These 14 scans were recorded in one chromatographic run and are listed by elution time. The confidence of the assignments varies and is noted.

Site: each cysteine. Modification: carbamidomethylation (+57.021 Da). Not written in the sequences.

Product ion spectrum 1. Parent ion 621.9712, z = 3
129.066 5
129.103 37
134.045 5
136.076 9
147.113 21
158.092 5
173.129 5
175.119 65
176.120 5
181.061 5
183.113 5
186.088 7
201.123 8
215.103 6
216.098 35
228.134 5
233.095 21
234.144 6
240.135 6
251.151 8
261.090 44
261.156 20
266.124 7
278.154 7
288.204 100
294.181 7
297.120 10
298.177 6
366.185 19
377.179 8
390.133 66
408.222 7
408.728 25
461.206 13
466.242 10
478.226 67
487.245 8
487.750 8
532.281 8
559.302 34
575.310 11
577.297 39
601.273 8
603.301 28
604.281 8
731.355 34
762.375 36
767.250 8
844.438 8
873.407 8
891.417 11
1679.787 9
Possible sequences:
* SQLHHQLEEGQVTSDR [confident]
Modified residues: none
Elemental formula: C76H122N26O29
Share of listed intensity explained: 48%
Source protein: Unconventional myosin-Va (Myo5c, E9Q1F5)
What each peak is:
129.066 5 unassigned
129.103 37 unassigned
134.045 5 unassigned
136.076 9 unassigned
147.113 21 unassigned
158.092 5 y1-NH3+
173.129 5 int VT-CO
175.119 65 y1+
176.120 5 y1+ iso1
181.061 5 unassigned
183.113 5 int VT-H2O
186.088 7 int GQ
201.123 8 int VT
215.103 6 unassigned
216.098 35 b2+
228.134 5 int QV
233.095 21 unassigned
234.144 6 unassigned
240.135 6 unassigned
251.151 8 int LH
261.090 44 unassigned
261.156 20 unassigned
266.124 7 int HQ
278.154 7 unassigned
288.204 100 unassigned
294.181 7 unassigned
297.120 10 unassigned
298.177 6 unassigned
366.185 19 b6++
377.179 8 y3+
390.133 66 unassigned
408.222 7 unassigned
408.728 25 unassigned
461.206 13 unassigned
466.242 10 b4+
478.226 67 y4+
487.245 8 b8++
487.750 8 b8++ iso1
532.281 8 unassigned
559.302 34 unassigned
575.310 11 a5+
577.297 39 y5+
601.273 8 unassigned
603.301 28 b5+
604.281 8 unassigned
731.355 34 b6+
762.375 36 y7+
767.250 8 unassigned
844.438 8 b7+
873.407 8 y8-H2O+
891.417 11 y8+
1679.787 9 unassigned

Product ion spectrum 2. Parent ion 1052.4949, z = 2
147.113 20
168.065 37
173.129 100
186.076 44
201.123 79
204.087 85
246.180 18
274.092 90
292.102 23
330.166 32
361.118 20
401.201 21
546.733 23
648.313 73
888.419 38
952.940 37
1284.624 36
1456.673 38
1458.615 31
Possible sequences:
* TVEACPVIREEGDNCQVK [probable]
Modified residues: only the fixed ones
Elemental formula: C85H142N26O32S2
Share of listed intensity explained: 52%
Source protein: Cation-independent mannose-6-phosphate receptor (Igf2r, Q07113)
What each peak is:
147.113 20 y1+
168.065 37 unassigned
173.129 100 a2+
186.076 44 unassigned
201.123 79 b2+
204.087 85 unassigned
246.180 18 y2+
274.092 90 unassigned
292.102 23 unassigned
330.166 32 b3+
361.118 20 int EAC
401.201 21 b4+
546.733 23 unassigned
648.313 73 y5+
888.419 38 unassigned
952.940 37 unassigned
1284.624 36 b11+
1456.673 38 b13+
1458.615 31 unassigned

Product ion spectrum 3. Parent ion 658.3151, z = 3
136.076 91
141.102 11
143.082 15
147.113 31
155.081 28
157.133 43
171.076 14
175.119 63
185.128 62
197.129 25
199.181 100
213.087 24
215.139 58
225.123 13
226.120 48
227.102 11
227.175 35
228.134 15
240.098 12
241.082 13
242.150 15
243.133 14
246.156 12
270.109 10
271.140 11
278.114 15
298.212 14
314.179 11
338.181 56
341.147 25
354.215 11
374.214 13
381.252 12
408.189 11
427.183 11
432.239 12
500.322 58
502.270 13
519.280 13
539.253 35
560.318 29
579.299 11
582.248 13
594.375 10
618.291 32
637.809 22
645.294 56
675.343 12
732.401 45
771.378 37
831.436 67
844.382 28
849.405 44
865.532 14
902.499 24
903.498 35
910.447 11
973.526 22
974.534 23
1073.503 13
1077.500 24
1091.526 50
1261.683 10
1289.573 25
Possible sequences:
* LALQEEPDGSEEDKAWR [probable]
Modified residues: none
Elemental formula: C84H129N23O32
Share of listed intensity explained: 23%
Source protein: Kinetochore-associated protein 1 (Kntc1, Q8C3Y4)
What each peak is:
136.076 91 unassigned
141.102 11 unassigned
143.082 15 unassigned
147.113 31 unassigned
155.081 28 unassigned
157.133 43 a2+
171.076 14 unassigned
175.119 63 y1+
185.128 62 b2+
197.129 25 unassigned
199.181 100 unassigned
213.087 24 unassigned
215.139 58 unassigned
225.123 13 unassigned
226.120 48 unassigned
227.102 11 unassigned
227.175 35 unassigned
228.134 15 unassigned
240.098 12 unassigned
241.082 13 unassigned
242.150 15 unassigned
243.133 14 unassigned
246.156 12 unassigned
270.109 10 int PDG
271.140 11 unassigned
278.114 15 unassigned
298.212 14 b3+
314.179 11 unassigned
338.181 56 y5++
341.147 25 unassigned
354.215 11 unassigned
374.214 13 unassigned
381.252 12 unassigned
408.189 11 unassigned
427.183 11 unassigned
432.239 12 y3+
500.322 58 unassigned
502.270 13 unassigned
519.280 13 unassigned
539.253 35 y9++
560.318 29 unassigned
579.299 11 unassigned
582.248 13 unassigned
594.375 10 unassigned
618.291 32 unassigned
637.809 22 unassigned
645.294 56 y11++
675.343 12 unassigned
732.401 45 unassigned
771.378 37 unassigned
831.436 67 unassigned
844.382 28 unassigned
849.405 44 unassigned
865.532 14 unassigned
902.499 24 unassigned
903.498 35 unassigned
910.447 11 unassigned
973.526 22 unassigned
974.534 23 unassigned
1073.503 13 unassigned
1077.500 24 y9+
1091.526 50 unassigned
1261.683 10 unassigned
1289.573 25 y11+

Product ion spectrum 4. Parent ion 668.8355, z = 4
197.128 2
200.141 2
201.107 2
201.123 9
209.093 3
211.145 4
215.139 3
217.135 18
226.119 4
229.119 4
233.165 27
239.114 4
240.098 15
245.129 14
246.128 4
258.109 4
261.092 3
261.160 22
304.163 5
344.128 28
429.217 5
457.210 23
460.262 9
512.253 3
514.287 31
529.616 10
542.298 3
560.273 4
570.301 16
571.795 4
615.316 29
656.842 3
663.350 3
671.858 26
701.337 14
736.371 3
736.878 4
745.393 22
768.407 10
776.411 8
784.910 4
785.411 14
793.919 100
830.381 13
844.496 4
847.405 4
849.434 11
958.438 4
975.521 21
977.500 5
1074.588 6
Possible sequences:
* IPMDIMEQQPFLSDNKPLDRER [confident]
Modified residues: none
Elemental formula: C115H186N32O37S2
Share of listed intensity explained: 85%
Source protein: Electrogenic sodium bicarbonate cotransporter 1 (Slc4a4, O88343)
What each peak is:
197.128 2 unassigned
200.141 2 unassigned
201.107 2 unassigned
201.123 9 int LS
209.093 3 unassigned
211.145 4 b2+
215.139 3 unassigned
217.135 18 int PF-CO
226.119 4 int QP
229.119 4 int DI
233.165 27 int FL-CO
239.114 4 unassigned
240.098 15 int EQ-H2O
245.129 14 int PF
246.128 4 unassigned
258.109 4 int EQ
261.092 3 int ME
261.160 22 int FL
304.163 5 y2+
344.128 28 int PMD
429.217 5 a4+
457.210 23 b4+
460.262 9 y3+
512.253 3 unassigned
514.287 31 y8++
529.616 10 y13+++
542.298 3 a5+
560.273 4 int PFLSD
570.301 16 b5+
571.795 4 y9++
615.316 29 y10++
656.842 3 unassigned
663.350 3 y11-NH3++
671.858 26 y11++
701.337 14 b6+
736.371 3 unassigned
736.878 4 y12-NH3++
745.393 22 y12++
768.407 10 y6-NH3+
776.411 8 unassigned
784.910 4 y13-H2O++
785.411 14 unassigned
793.919 100 y13++
830.381 13 b7+
844.496 4 unassigned
847.405 4 unassigned
849.434 11 y14-NH3++
958.438 4 b8+
975.521 21 unassigned
977.500 5 y16-H2O++
1074.588 6 unassigned

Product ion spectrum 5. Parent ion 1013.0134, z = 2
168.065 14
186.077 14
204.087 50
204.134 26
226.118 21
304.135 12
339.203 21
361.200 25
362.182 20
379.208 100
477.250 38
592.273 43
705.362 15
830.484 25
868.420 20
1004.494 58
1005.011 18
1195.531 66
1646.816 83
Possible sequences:
* QLHPQLLPDDYLDCLGK [probable]
Modified residues: only the fixed ones
Elemental formula: C90H141N23O28S
Share of listed intensity explained: 84%
Source protein: Glypican-1 (Gpc1, Q9QZF2)
What each peak is:
168.065 14 unassigned
186.077 14 unassigned
204.087 50 unassigned
204.134 26 y2+
226.118 21 int PQ
304.135 12 unassigned
339.203 21 int PQL
361.200 25 b3-H2O+
362.182 20 b3-NH3+
379.208 100 b3+
477.250 38 y4+
592.273 43 y5+
705.362 15 y6+
830.484 25 b7+
868.420 20 y7+
1004.494 58 p-NH3++
1005.011 18 unassigned
1195.531 66 y10+
1646.816 83 y14+

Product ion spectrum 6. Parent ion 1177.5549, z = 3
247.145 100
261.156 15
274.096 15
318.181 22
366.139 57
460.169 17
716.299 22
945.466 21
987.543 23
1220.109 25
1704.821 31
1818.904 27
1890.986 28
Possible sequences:
* VFASDADEGSNADVTYAIEADSESVKENLEINK [possible]
What each peak is:
247.145 100 b2+
261.156 15 y2+
274.096 15 unassigned
318.181 22 b3+
366.139 57 unassigned
460.169 17 unassigned
716.299 22 unassigned
945.466 21 unassigned
987.543 23 y8+
1220.109 25 unassigned
1704.821 31 y15+
1818.904 27 unassigned
1890.986 28 unassigned

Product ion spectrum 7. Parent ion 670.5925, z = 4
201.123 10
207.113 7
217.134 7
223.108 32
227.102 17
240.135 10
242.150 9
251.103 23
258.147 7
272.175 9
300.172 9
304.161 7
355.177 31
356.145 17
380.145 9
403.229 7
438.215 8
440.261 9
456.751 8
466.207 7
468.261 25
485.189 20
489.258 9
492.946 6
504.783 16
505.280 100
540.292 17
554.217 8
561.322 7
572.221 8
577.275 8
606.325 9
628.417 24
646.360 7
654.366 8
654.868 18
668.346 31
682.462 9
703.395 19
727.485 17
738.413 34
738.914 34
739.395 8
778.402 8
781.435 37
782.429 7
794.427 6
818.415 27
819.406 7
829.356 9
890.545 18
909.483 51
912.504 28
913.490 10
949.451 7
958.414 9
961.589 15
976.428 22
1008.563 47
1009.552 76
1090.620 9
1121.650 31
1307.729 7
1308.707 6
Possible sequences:
* EKPEEESFVEPAWLVQLQHVER [confident]
Modified residues: none
Elemental formula: C121H183N31O38
Share of listed intensity explained: 44%
Source protein: Protein transport protein Sec16A (Sec16a, E9QAT4)
What each peak is:
201.123 10 unassigned
207.113 7 unassigned
217.134 7 unassigned
223.108 32 unassigned
227.102 17 unassigned
240.135 10 b2-H2O+
242.150 9 unassigned
251.103 23 unassigned
258.147 7 b2+
272.175 9 unassigned
300.172 9 unassigned
304.161 7 y2+
355.177 31 int PAW
356.145 17 int PEE
380.145 9 unassigned
403.229 7 y3+
438.215 8 unassigned
440.261 9 unassigned
456.751 8 unassigned
466.207 7 unassigned
468.261 25 int PAWL
485.189 20 int PEEE
489.258 9 unassigned
492.946 6 unassigned
504.783 16 y8++
505.280 100 unassigned
540.292 17 y4+
554.217 8 unassigned
561.322 7 y9++
572.221 8 int PEEES
577.275 8 unassigned
606.325 9 unassigned
628.417 24 unassigned
646.360 7 unassigned
654.366 8 y10++
654.868 18 unassigned
668.346 31 y5+
682.462 9 unassigned
703.395 19 unassigned
727.485 17 unassigned
738.413 34 y12++
738.914 34 y12++ iso1
739.395 8 unassigned
778.402 8 unassigned
781.435 37 y6+
782.429 7 unassigned
794.427 6 y13-NH3++
818.415 27 unassigned
819.406 7 unassigned
829.356 9 b7+
890.545 18 unassigned
909.483 51 y7+
912.504 28 unassigned
913.490 10 unassigned
949.451 7 unassigned
958.414 9 b8-H2O+
961.589 15 unassigned
976.428 22 b8+
1008.563 47 y8+
1009.552 76 unassigned
1090.620 9 unassigned
1121.650 31 y9+
1307.729 7 y10+
1308.707 6 unassigned

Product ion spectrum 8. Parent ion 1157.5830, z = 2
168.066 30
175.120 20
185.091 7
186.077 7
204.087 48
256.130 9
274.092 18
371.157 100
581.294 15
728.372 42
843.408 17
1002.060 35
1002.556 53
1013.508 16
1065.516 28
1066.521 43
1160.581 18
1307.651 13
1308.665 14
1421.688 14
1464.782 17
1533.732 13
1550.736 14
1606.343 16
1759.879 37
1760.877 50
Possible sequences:
* LAPGTDPIQNFFAVDNGPGLDR [probable]
Modified residues: none
Elemental formula: C103H156N28O33
Share of listed intensity explained: 56%
Source protein: Collagen alpha-1(VII) chain (Col7a1, Q63870)
What each peak is:
168.066 30 unassigned
175.120 20 y1+
185.091 7 unassigned
186.077 7 unassigned
204.087 48 unassigned
256.130 9 int PGT
274.092 18 unassigned
371.157 100 int PGTD
581.294 15 int PGTDPI
728.372 42 y7+
843.408 17 y8+
1002.060 35 unassigned
1002.556 53 unassigned
1013.508 16 y10+
1065.516 28 y20++
1066.521 43 unassigned
1160.581 18 y11+
1307.651 13 y12+
1308.665 14 y12+ iso1
1421.688 14 y13+
1464.782 17 unassigned
1533.732 13 unassigned
1550.736 14 unassigned
1606.343 16 unassigned
1759.879 37 y16+
1760.877 50 y16+ iso1

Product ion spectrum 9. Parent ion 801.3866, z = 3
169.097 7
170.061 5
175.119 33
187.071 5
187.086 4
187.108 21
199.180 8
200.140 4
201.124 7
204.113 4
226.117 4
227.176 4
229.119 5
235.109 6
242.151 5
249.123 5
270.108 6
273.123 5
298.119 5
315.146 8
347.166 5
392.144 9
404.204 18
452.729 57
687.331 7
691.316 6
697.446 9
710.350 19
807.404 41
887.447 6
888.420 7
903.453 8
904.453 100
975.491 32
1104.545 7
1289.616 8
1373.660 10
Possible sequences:
* SVADTFSELYWQAPPSYLGDR [probable]
Modified residues: none
Elemental formula: C110H156N26O35
Share of listed intensity explained: 74%
Source protein: Laminin subunit alpha-5 (Lama5, Q61001)
What each peak is:
169.097 7 b2-H2O+
170.061 5 unassigned
175.119 33 y1+
187.071 5 int AD
187.086 4 unassigned
187.108 21 b2+
199.180 8 unassigned
200.140 4 unassigned
201.124 7 unassigned
204.113 4 unassigned
226.117 4 unassigned
227.176 4 unassigned
229.119 5 unassigned
235.109 6 int FS
242.151 5 unassigned
249.123 5 int TF
270.108 6 unassigned
273.123 5 y2-NH3+
298.119 5 unassigned
315.146 8 int WQ
347.166 5 y3+
392.144 9 unassigned
404.204 18 y7++
452.729 57 y8++
687.331 7 unassigned
691.316 6 unassigned
697.446 9 unassigned
710.350 19 y6+
807.404 41 y7+
887.447 6 unassigned
888.420 7 unassigned
903.453 8 unassigned
904.453 100 y8+
975.491 32 y9+
1104.545 7 unassigned
1289.616 8 y11+
1373.660 10 unassigned

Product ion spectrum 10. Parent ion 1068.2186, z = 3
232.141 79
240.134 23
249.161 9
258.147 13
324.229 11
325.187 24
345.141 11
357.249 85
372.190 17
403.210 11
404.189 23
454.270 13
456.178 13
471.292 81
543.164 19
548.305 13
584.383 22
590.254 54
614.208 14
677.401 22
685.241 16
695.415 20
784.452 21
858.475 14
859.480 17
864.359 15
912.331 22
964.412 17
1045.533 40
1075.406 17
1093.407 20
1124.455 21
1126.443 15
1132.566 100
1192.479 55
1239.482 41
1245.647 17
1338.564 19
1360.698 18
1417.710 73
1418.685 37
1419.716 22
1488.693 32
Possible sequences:
* EKNPLLYLTGIQTDQAGDISCTAEINPLK [probable]
Modified residues: only the fixed ones
Elemental formula: C139H228N36O48S
Share of listed intensity explained: 51%
Source protein: Integrin alpha-2 (Itga2, Q62469)
What each peak is:
232.141 79 unassigned
240.134 23 b2-H2O+
249.161 9 unassigned
258.147 13 b2+
324.229 11 int PLL
325.187 24 int NPL
345.141 11 int QTD
357.249 85 y3+
372.190 17 b3+
403.210 11 unassigned
404.189 23 unassigned
454.270 13 y4-NH3+
456.178 13 unassigned
471.292 81 y4+
543.164 19 unassigned
548.305 13 unassigned
584.383 22 y5+
590.254 54 unassigned
614.208 14 unassigned
677.401 22 b6-H2O+
685.241 16 unassigned
695.415 20 b6+
784.452 21 y7+
858.475 14 b7+
859.480 17 unassigned
864.359 15 unassigned
912.331 22 unassigned
964.412 17 unassigned
1045.533 40 y9+
1075.406 17 unassigned
1093.407 20 unassigned
1124.455 21 unassigned
1126.443 15 unassigned
1132.566 100 y10+
1192.479 55 unassigned
1239.482 41 unassigned
1245.647 17 y11+
1338.564 19 unassigned
1360.698 18 y12+
1417.710 73 y13+
1418.685 37 unassigned
1419.716 22 unassigned
1488.693 32 unassigned

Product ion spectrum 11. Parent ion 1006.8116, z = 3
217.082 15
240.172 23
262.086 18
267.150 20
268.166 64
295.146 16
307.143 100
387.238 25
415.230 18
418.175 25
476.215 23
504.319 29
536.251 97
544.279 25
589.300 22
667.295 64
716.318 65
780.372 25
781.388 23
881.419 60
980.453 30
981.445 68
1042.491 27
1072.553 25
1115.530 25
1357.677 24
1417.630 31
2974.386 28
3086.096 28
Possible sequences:
* M[Oxidation]NTLLANGEVPGLFEGDEYATLMTQCK [probable]
Modified residues: oxidation on M1
Elemental formula: C129H204N32O45S3
Share of listed intensity explained: 60%
Source protein: Cytoplasmic dynein 1 heavy chain 1 (Dync1h1, Q9JHU4)
What each peak is:
217.082 15 unassigned
240.172 23 unassigned
262.086 18 b2+
267.150 20 unassigned
268.166 64 int PGL
295.146 16 unassigned
307.143 100 y2+
387.238 25 unassigned
415.230 18 int PGLF
418.175 25 y3-NH3+
476.215 23 b4+
504.319 29 unassigned
536.251 97 y4+
544.279 25 int PGLFE
589.300 22 b5+
667.295 64 y5+
716.318 65 unassigned
780.372 25 y6+
781.388 23 unassigned
881.419 60 y7+
980.453 30 y17++
981.445 68 unassigned
1042.491 27 b10-NH3+
1072.553 25 unassigned
1115.530 25 y9+
1357.677 24 unassigned
1417.630 31 unassigned
2974.386 28 unassigned
3086.096 28 unassigned

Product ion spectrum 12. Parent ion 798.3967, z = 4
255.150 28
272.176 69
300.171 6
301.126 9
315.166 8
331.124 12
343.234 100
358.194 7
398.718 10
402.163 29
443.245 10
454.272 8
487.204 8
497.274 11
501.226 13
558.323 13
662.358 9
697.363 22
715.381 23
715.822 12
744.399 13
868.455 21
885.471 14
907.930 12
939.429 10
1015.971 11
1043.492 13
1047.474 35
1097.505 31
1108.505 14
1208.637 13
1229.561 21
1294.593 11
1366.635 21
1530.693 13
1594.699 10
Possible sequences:
* WISLNTVALVTDNAVYHWSM[Oxidation]EGESQPVK [probable]
Modified residues: oxidation on M20
Elemental formula: C143H216N36O45S
Share of listed intensity explained: 62%
What each peak is:
255.150 28 unassigned
272.176 69 a2+
300.171 6 b2+
301.126 9 unassigned
315.166 8 int SLN
331.124 12 int TDN
343.234 100 y3+
358.194 7 unassigned
398.718 10 unassigned
402.163 29 int TDNA
443.245 10 unassigned
454.272 8 y4-NH3+
487.204 8 unassigned
497.274 11 unassigned
501.226 13 unassigned
558.323 13 y5+
662.358 9 unassigned
697.363 22 b6-H2O+
715.381 23 b6+
715.822 12 y12++
744.399 13 y7+
868.455 21 b8-NH3+
885.471 14 b8+
907.930 12 unassigned
939.429 10 y16++
1015.971 11 unassigned
1043.492 13 unassigned
1047.474 35 y18++
1097.505 31 unassigned
1108.505 14 unassigned
1208.637 13 unassigned
1229.561 21 unassigned
1294.593 11 unassigned
1366.635 21 y12-CH4SO+
1530.693 13 unassigned
1594.699 10 unassigned

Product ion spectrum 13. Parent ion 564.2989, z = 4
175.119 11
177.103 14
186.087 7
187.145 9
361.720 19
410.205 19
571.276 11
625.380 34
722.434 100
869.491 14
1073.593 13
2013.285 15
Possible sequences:
* ANPYSSFSTLLGFFPSIIHR [probable]
Modified residues: none
Elemental formula: C107H156N26O28
Share of listed intensity explained: 75%
What each peak is:
175.119 11 y1+
177.103 14 unassigned
186.087 7 b2+
187.145 9 unassigned
361.720 19 y6++
410.205 19 unassigned
571.276 11 unassigned
625.380 34 y5+
722.434 100 y6+
869.491 14 y7+
1073.593 13 y9+
2013.285 15 unassigned

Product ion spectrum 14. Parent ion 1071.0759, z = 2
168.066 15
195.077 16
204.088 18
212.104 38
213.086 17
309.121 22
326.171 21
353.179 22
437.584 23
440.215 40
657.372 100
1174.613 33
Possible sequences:
* NPDIILMGLPWSFPGWLGK [possible]
What each peak is:
168.066 15 unassigned
195.077 16 b2-NH3+
204.088 18 unassigned
212.104 38 b2+
213.086 17 int PD
309.121 22 b3-H2O+
326.171 21 int PDI
353.179 22 unassigned
437.584 23 unassigned
440.215 40 b4+
657.372 100 y6+
1174.613 33 y10+

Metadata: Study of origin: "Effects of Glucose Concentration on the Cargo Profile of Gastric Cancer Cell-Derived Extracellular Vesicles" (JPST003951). Sample source (organism): Mus musculus. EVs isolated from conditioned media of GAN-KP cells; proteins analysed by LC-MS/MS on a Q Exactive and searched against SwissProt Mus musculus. Experimental condition: strain: GAN-KP gastric cancer cells; material: extracellular vesicles from conditioned medium. Protein cleavage by trypsin. These spectra were measured on Q Exactive.